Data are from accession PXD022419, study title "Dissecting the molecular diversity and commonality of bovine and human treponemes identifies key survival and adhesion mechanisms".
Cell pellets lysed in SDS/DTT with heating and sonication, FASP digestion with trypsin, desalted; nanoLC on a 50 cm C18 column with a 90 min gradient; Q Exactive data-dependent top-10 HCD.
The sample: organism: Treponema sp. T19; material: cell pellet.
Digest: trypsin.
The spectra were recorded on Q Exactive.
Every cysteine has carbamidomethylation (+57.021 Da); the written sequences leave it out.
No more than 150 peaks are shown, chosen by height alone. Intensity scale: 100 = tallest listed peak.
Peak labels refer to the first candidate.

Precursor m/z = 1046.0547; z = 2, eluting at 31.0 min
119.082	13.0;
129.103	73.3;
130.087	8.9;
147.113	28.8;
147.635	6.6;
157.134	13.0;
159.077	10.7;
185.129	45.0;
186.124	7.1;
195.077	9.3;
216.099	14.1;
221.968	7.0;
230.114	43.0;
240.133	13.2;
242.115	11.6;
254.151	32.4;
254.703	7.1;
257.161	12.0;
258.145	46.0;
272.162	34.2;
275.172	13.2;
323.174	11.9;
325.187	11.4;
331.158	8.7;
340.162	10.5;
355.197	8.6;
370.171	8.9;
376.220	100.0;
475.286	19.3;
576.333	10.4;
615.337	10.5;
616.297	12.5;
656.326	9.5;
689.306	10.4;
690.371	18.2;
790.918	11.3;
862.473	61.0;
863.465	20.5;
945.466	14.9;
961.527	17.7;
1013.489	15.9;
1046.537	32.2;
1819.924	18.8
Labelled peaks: 147.113 (y1), 275.172 (y2), 376.220 (y3), 475.286 (y4), 576.333 (y5), 690.371 (y6), 862.473 (y8), 961.527 (y9), 1819.924 (y18), 185.129 (b2), 272.162 (b3), 616.297 (b7), 129.103 (y1-H2O), 130.087 (y1-NH3), 257.161 (y2-H2O), 258.145 (y2-NH3), 945.466 (y19-NH3²⁺), 254.151 (b3-H2O), 325.187 (b4-H2O), 1013.489 (b11-H2O), 157.134 (a2), 159.077 (internal-AS), 186.124 (internal-GK), 216.099 (internal-NT), 230.114 (internal-TQ)
Proposed peptides:
- LASATGDGKETVVTANTVTQK [confident, 99%]
Formula: C87H151N25O34
Bonds covered: 11 of 20
Source protein: Methyl-accepting chemotaxis protein (HMPREF9195_00325, A0AA87NN47)
Location: 508-528
Order taken from the database: L1-A2, A4-D7, G8-V12, T14-A15